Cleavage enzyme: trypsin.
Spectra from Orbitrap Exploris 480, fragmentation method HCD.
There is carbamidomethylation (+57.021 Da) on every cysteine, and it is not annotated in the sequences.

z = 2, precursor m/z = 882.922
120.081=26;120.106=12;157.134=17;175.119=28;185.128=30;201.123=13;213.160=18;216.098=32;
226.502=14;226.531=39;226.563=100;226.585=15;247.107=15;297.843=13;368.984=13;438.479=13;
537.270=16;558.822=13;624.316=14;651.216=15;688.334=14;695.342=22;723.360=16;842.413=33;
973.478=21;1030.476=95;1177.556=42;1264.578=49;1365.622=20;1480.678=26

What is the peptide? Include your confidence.
ALTNTSFGMFASGFGTR
Confidence: 99%

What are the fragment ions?
y10 (1030.476) | y12 (1264.578) | y11 (1177.556) | y8 (842.413) | TN internal (216.098) | b2 (185.128) | y1 (175.119) | imm. F (120.081) | y7 (695.342) | y13 (1365.622) | a2 (157.134) | y5 (537.270) | y6 (624.316)